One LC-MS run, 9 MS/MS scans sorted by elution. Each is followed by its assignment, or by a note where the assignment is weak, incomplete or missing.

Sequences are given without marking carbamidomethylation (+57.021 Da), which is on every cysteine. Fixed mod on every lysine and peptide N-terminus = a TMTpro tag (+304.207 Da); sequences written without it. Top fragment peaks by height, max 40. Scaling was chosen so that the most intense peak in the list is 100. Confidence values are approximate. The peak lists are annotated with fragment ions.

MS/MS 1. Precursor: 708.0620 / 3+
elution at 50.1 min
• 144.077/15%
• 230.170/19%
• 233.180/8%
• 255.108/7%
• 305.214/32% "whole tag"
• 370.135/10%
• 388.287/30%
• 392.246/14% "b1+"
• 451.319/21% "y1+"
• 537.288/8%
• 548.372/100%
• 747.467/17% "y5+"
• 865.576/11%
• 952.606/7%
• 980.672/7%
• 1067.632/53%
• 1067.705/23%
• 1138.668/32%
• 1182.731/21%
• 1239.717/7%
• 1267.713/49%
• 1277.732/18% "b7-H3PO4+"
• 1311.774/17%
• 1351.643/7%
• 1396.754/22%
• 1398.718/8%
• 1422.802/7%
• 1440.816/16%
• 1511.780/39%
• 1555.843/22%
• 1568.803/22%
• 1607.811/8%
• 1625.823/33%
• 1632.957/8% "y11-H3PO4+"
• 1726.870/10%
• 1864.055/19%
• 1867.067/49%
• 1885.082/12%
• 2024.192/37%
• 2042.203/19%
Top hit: SPSEAKS(ph)PAGAK (55%); alternatively SPS(ph)EAKSPAGAK (35%)
Localization is not certain.

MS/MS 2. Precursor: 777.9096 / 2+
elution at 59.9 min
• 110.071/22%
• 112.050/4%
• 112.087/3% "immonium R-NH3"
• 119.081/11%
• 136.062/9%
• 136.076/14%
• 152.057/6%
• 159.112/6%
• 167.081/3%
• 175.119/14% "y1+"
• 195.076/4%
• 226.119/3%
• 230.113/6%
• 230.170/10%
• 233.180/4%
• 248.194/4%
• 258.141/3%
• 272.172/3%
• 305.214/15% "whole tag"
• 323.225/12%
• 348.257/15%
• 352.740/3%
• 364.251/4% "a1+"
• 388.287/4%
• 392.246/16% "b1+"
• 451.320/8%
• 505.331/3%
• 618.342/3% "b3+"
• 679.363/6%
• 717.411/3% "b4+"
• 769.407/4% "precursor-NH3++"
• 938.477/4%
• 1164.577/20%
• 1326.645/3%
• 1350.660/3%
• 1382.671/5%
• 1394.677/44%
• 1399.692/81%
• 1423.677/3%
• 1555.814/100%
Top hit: SPEVMSTVSGTR (90%)

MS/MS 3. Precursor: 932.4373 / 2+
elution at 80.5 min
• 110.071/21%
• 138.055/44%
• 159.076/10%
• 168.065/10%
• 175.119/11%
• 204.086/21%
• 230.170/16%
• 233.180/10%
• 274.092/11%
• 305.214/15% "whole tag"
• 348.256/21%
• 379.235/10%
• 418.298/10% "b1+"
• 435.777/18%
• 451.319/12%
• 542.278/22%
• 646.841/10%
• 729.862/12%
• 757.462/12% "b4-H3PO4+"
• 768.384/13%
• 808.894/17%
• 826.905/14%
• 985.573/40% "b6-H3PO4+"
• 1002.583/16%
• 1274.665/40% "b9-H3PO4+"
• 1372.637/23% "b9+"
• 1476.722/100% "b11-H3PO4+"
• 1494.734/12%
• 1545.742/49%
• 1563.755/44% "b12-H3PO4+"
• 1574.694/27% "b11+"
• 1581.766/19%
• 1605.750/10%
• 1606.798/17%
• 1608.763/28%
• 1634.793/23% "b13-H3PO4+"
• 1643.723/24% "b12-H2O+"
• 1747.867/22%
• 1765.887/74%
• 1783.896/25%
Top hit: LRNS(ph)LDSSDSDSAL (99%)

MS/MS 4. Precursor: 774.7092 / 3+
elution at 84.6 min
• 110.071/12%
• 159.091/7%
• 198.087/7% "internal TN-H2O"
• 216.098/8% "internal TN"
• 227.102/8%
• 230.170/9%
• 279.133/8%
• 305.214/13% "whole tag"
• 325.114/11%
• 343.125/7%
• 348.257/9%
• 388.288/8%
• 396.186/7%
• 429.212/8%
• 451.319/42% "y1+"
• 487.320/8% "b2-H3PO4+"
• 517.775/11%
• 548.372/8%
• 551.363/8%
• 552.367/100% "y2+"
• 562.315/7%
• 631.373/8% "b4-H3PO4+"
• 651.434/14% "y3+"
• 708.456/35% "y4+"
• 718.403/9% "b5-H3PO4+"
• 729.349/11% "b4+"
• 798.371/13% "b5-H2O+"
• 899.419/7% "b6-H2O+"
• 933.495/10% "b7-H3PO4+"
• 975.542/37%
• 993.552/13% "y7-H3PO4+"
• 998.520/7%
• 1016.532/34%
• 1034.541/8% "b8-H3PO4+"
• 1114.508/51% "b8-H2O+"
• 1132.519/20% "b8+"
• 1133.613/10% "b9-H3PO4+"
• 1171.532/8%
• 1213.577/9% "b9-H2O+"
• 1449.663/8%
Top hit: S(ph)LSGSTNTVS(ph)SEGVTK (35%); alternatively S(ph)LSGSTNTVSS(ph)EGVTK (30%); alternatively SLS(ph)GSTNTVSS(ph)EGVTK (20%); alternatively SLS(ph)GSTNTVS(ph)SEGVTK (15%)
Localization is not certain.

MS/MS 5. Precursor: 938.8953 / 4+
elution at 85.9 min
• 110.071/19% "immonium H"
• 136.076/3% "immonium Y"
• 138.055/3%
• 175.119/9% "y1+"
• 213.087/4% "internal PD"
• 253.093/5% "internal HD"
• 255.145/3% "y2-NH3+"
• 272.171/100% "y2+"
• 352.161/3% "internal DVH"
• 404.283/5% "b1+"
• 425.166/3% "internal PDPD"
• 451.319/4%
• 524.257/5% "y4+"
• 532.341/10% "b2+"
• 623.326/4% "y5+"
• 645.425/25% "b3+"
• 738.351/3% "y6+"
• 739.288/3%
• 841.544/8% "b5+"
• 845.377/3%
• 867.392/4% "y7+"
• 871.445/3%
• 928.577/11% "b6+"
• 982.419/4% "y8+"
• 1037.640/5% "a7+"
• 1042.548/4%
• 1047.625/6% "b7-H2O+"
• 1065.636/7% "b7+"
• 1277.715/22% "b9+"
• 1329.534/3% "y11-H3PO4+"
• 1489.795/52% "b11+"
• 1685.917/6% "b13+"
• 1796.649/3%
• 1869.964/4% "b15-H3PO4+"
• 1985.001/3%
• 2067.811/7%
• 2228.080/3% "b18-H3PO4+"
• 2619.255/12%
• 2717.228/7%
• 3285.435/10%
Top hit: VQIPVSHPDPDPVS(ph)DNEDDS(ph)YDEDVHDPR (95%)

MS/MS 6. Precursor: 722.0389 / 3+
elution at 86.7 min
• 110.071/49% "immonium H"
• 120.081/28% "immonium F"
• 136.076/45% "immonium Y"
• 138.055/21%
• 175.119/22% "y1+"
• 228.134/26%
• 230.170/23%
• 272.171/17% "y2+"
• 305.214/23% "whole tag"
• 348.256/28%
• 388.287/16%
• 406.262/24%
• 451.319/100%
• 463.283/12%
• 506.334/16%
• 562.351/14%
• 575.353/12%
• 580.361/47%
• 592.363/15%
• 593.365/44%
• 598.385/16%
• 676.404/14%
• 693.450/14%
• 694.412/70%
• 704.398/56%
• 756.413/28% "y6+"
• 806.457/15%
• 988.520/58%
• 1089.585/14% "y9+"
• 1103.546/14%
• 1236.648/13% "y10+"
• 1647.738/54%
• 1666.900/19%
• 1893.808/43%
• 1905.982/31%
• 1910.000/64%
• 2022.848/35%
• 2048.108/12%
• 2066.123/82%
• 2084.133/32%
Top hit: RAS(ph)TQFSFVYLAHPR (45%); alternatively RAST(ph)QFSFVYLAHPR (40%)
Localization is not certain.

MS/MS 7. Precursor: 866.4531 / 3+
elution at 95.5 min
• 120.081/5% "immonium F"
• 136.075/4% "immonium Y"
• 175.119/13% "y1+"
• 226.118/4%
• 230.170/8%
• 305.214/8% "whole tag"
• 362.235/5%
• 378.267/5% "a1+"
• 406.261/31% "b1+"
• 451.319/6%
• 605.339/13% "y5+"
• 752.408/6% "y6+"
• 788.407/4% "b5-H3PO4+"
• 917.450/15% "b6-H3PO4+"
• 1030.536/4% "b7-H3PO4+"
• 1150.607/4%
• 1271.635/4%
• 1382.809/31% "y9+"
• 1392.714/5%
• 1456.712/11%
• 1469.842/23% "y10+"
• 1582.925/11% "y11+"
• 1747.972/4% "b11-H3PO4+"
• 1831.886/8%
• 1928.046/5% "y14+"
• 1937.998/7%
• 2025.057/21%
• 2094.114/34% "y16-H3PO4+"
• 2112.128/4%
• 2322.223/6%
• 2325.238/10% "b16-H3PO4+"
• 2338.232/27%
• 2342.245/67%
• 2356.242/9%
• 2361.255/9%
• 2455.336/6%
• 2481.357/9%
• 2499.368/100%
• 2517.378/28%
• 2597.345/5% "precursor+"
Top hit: TPS(ph)SEEISPTKFPGLYR (65%); alternatively TPSS(ph)EEISPTKFPGLYR (35%)
Localization is not certain.

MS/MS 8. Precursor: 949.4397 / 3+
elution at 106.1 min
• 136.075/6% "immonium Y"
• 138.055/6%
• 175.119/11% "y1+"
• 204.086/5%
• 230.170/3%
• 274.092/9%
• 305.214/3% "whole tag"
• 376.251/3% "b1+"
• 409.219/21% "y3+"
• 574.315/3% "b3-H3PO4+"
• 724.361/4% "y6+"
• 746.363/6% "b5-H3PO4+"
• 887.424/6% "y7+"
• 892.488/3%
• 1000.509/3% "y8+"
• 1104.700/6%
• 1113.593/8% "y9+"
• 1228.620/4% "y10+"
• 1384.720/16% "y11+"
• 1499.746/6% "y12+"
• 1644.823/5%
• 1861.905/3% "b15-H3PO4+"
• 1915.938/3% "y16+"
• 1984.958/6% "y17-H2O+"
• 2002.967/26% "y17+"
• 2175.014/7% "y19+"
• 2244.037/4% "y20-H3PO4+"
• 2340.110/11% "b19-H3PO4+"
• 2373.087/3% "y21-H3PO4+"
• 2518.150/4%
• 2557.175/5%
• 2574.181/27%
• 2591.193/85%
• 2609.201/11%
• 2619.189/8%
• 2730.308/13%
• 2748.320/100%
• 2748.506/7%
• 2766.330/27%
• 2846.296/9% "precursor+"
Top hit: AES(ph)GDSLSSEDRDLLYSIDAYR (98%)

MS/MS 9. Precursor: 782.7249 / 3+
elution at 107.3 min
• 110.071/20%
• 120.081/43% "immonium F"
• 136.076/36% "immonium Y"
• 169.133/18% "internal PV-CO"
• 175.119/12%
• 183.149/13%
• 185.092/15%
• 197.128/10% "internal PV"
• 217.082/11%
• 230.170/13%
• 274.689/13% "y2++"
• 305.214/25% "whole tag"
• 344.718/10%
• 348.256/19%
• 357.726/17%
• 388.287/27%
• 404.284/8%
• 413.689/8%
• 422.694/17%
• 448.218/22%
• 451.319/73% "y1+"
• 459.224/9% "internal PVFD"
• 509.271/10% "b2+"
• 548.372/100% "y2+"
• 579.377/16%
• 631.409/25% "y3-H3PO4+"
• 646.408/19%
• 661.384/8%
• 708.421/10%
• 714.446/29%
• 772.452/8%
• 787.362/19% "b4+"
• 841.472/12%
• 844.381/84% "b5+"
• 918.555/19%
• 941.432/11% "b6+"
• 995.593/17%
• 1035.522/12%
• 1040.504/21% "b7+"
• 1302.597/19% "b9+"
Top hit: GM(ox)YDGPVFDLTTT(ph)PK (90%)

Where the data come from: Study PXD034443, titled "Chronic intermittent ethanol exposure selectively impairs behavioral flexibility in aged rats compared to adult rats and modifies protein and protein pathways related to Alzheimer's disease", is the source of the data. The biological source of the sample is Rattus norvegicus. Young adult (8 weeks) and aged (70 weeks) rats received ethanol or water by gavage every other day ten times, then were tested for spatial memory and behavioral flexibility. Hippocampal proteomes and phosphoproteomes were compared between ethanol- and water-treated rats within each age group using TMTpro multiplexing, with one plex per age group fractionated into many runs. Conditions of this sample: material: hippocampus; time: aged (70 weeks old at start); extract: phosphopeptide enrichment; tmt mix: ethanol gavage and water gavage rats; fraction: 4. The proteins were cleaved with trypsin. These spectra were measured on Q Exactive HF.